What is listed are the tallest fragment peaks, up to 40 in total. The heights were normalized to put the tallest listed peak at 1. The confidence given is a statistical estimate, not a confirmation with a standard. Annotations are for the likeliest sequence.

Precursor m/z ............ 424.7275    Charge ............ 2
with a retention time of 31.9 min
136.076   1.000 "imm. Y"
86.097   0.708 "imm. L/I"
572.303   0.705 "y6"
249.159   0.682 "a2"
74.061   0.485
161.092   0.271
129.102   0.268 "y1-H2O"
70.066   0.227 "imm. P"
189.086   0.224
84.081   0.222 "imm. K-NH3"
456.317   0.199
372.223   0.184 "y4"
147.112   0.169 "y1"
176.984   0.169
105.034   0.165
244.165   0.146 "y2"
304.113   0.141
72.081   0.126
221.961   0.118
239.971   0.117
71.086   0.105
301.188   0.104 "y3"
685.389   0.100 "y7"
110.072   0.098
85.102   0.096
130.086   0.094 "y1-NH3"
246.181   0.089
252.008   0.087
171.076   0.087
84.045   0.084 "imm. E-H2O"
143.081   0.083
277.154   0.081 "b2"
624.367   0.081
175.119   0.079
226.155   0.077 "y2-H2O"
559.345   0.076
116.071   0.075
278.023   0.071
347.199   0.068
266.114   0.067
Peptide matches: {"YIAEAGPK": 0.99}
Modified residues: none
Chemical formula: C39H61N9O12
Calculated monoisotopic mass: 847.4440 Da
Share of listed intensity explained: 60%
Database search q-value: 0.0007
Precursor neutral mass: 847.440 Da

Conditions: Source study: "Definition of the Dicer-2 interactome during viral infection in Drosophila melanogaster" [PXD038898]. Taxonomy: Drosophila melanogaster. The study maps in vivo protein partners of Dicer-2 in adult fruit flies by anti-GFP immunoprecipitation and mass spectrometry. Dicer-2 null flies complemented with wild-type, helicase-mutant or RNase III-mutant GFP::Dicer-2 were compared with control lines (wild-type and GFP-expressing) after mock (TRIS) or Drosophila C virus injection, in triplicate. The protease here was trypsin. Acquisition was done on Q Exactive.